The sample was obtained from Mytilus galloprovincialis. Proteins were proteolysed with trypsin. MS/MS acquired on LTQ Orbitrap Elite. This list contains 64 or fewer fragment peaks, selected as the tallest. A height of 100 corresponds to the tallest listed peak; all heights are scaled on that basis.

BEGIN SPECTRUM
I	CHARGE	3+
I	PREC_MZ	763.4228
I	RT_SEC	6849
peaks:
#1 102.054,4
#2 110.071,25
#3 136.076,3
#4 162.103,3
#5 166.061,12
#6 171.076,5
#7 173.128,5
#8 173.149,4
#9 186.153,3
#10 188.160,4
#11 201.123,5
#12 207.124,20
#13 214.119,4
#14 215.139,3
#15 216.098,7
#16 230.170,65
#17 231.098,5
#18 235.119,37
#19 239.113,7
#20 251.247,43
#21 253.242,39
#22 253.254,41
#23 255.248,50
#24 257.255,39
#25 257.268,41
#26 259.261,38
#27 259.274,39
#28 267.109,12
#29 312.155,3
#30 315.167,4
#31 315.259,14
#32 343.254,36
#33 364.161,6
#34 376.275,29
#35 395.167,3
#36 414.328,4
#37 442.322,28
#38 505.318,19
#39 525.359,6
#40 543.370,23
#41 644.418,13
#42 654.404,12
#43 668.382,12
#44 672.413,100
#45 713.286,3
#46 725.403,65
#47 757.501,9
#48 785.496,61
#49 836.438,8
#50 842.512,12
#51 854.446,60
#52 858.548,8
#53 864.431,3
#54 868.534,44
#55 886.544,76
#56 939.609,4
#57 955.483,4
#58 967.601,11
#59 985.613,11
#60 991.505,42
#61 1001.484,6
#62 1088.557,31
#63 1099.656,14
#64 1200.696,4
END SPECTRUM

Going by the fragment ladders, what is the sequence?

The precursor m/z of 763.4228 at charge 3+ translates to a neutral mass of 2287.247 Da.

The y ions, taken from the C-terminus, build up from water plus a proton (19.018):
y1 376.275: +357.257 = K(+229.16)
y2 505.318: +129.043 = E
y3 668.382: +163.064 = Y
y4 725.403: +57.021 = G
y5 854.446: +129.043 = E
y6 991.505: +137.059 = H
y7 1088.557: +97.052 = P
The gap from the last y ion to the whole peptide (MH+) is 1199.70, which corresponds to unidentified residues

b series, N-terminal residue first, counted from a proton (1.007):
b1 343.254: +342.247 = L/I with the terminal +229.16
b2 442.322: +99.068 = V
b3 543.370: +101.048 = T
b4 672.413: +129.043 = E
b5 785.496: +113.083 = L/I
b6 886.544: +101.048 = T
b7 985.613: +99.069 = V
b8 1099.656: +114.043 = N
b9 1200.696: +101.040 = T

Peptide: [TMT6plex]-LVTELTVNTPHEGYEK[TMT6plex] | calculated mass: 2287.247 Da. The masses do not tell L from I, so that choice is not read from the ladders.

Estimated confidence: 99%
Peak annotations: 102.054 = E immonium, 110.071 = H immonium, 136.076 = Y immonium, 173.128 = int VT-CO, 201.123 = int VT, 207.124 = int PH-CO, 214.119 = int VN, 215.139 = int LT, 216.098 = int NT, 230.170 = intact tag, 231.098 = int TE, 235.119 = int PH, 239.113 = int HE-CO, 267.109 = int HE, 315.167 = int TVN, 315.259 = a1, 343.254 = b1, 364.161 = int PHE, 376.275 = y1, 414.328 = a2, 442.322 = b2, 505.318 = y2, 525.359 = b3-H2O, 543.370 = b3, 644.418 = a4, 654.404 = b4-H2O, 668.382 = y3, 672.413 = b4, 713.286 = int PHEGYE, 725.403 = y4, 757.501 = a5, 785.496 = b5, 836.438 = y5-H2O, 854.446 = y5, 858.548 = a6, 868.534 = b6-H2O, 886.544 = b6, 967.601 = b7-H2O, 985.613 = b7, 991.505 = y6, 1088.557 = y7, 1099.656 = b8, 1200.696 = b9